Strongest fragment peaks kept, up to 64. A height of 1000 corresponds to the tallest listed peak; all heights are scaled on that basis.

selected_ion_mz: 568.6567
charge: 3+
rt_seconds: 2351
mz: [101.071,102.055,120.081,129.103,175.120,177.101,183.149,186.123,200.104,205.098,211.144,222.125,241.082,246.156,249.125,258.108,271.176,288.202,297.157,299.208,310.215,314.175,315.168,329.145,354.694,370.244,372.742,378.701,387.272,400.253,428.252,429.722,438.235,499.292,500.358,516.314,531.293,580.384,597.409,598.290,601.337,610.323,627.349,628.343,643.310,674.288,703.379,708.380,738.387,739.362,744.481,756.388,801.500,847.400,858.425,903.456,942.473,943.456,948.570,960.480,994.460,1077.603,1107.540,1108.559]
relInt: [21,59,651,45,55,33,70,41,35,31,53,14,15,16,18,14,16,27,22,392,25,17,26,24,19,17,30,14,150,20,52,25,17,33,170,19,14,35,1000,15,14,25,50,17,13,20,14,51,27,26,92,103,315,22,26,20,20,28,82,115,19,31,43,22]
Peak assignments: 597.409 y5, 120.081 Imm-F, 299.208 y5²⁺, 801.500 y7, 500.358 y4, 387.272 y3, 960.480 b9, 756.388 b7, 744.481 y6, 948.570 y8, 183.149 int. PL-CO, 102.055 Imm-E, 175.120 y1, 211.144 int. PL, 428.252 b4, 627.349 b6, 1107.540 b10, 186.123 b2, 200.104 int. AQ, 580.384 y5-NH3, 499.292 b5, 177.101 int. FG-CO, 205.098 int. FG, 1077.603 y9, 372.742 y6²⁺, 943.456 b9-NH3, 288.202 y2, 738.387 b7-H2O, 739.362 b7-NH3, 315.168 b3, 610.323 b6-NH3, 310.215 int. PLV, 329.145 int. AQE, 297.157 b3-H2O, 101.071 Imm-Q, 942.473 b9-H2O, 903.456 b8, 400.253 a4, 370.244 y3-NH3, 314.175 b6²⁺, 271.176 y2-NH3, 258.108 int. QE, 378.701 b7²⁺
Peptide matches:
1. GKEIAQEFGFPLVIR	99%
Elemental formula: C80H126N20O21; Monoisotopic mass: 1702.9406 Da; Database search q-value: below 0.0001; Protein's organism: Cellulophaga lytica; Neutral mass: 1702.948 Da; Residues whose order the peaks leave open: G1-K2

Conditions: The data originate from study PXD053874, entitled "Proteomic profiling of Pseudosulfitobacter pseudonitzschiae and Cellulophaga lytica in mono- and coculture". The study covers Cellulophaga lytica and Pseudosulfitobacter pseudonitzschiae. Recorded for this sample: material: cells from agar colonies; medium: RMAR agar (1.2% agar). Enzyme used for proteolysis: trypsin. Setup: Orbitrap Exploris 480, HCD.